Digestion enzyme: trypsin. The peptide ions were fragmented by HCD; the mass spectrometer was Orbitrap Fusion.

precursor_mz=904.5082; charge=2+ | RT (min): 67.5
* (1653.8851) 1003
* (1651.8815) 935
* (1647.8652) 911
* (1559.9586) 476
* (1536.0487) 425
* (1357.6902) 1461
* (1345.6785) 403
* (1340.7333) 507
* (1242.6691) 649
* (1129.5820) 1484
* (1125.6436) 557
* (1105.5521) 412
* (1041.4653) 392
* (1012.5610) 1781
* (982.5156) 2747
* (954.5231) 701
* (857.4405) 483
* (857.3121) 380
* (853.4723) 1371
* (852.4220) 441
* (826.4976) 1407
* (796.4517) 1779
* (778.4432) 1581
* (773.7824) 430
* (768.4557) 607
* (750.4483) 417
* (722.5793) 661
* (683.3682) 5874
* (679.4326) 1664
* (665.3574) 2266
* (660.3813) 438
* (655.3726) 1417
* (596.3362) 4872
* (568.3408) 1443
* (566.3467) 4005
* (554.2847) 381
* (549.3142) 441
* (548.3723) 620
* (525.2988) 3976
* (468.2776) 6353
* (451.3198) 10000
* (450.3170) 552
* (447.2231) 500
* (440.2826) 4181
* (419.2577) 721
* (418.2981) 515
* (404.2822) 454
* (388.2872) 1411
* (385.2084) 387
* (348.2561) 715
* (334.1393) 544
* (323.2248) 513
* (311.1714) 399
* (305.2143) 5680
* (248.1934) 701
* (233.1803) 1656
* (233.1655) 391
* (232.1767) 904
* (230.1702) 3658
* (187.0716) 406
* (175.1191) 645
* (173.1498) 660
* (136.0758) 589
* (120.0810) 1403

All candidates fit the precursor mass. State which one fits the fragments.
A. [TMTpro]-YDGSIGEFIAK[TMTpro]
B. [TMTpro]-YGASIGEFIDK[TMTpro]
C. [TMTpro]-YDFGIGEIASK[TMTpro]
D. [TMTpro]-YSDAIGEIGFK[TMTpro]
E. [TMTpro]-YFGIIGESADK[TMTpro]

(B)
Count the b and y ions that match: 4 for A, 17 for B, 4 for C, 4 for D and 7 for E.

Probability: 0.99
Peak assignments: 451.3198 = y1+, 468.2776 = b1+, 683.3682 = b4+, 305.2143 = tag ion, 596.3362 = b3+, 440.2826 = a1+, 566.3467 = y2+, 525.2988 = b2+, 982.5156 = b7+, 665.3574 = b4-H2O+, 1012.5610 = y6+, 796.4517 = b5+, 679.4326 = y3+, 778.4432 = b5-H2O+, 1129.5820 = b8+, 1357.6902 = b10+, 568.3408 = a3+, 655.3726 = a4+, 826.4976 = y4+, 120.0810 = imm(F), 853.4723 = b6+, 954.5231 = a7+, 1242.6691 = b9+, 768.4557 = a5+, 136.0758 = imm(Y), 1125.6436 = y7+, 334.1393 = GEF internal, 1340.7333 = y10+, 447.2231 = IGEF internal, 549.3142 = y2-NH3+, 187.0716 = GE internal